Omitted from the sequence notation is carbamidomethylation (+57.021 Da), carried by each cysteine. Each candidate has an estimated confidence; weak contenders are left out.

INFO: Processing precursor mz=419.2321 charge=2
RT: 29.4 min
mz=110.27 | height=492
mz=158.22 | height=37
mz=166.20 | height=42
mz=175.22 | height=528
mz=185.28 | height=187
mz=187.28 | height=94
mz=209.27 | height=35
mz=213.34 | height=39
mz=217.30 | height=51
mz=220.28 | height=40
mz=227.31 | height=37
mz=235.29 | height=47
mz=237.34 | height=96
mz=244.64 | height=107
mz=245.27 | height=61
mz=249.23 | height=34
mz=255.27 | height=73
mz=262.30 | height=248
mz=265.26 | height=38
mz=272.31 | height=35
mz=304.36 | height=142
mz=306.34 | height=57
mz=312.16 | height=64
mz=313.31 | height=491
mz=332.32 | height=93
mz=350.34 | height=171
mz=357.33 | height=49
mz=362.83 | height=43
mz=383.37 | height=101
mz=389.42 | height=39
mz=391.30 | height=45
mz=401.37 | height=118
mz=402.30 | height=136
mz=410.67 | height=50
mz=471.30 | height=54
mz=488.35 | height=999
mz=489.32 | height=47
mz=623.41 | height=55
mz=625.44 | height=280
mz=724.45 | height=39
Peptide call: IVHPESR (confidence 0.99)
Modifications: none
Elemental formula: C36H60N12O11
Calculated monoisotopic mass: 836.4505 Da
Error: -1.0 ppm
Share of listed intensity explained: 75%
Backbone bonds with an ion: 6 of 6
Residues the ladder does not order: none
Matched peaks: 110.27 (immonium H); 158.22 (y1-NH3); 175.22 (y1); 185.28 (a2); 213.34 (b2); 244.64 (y4^2); 262.30 (y2); 304.36 (y5-H2O^2); 313.31 (y5^2); 332.32 (b3-H2O); 350.34 (b3); 362.83 (y6^2); 391.30 (y3); 471.30 (y4-NH3); 488.35 (y4); 489.32 (y4 13C); 625.44 (y5); 724.45 (y6)

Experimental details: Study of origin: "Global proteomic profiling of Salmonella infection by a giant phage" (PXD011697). The sample comes from Salmonella phage SPN3US. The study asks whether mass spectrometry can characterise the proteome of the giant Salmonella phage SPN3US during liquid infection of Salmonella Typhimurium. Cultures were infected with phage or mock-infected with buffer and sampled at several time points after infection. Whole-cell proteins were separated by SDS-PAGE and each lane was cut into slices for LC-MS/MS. Protease: trypsin. Spectra were acquired on Orbitrap Fusion Lumos. Expect fragment mass errors of up to 0.5 m/z.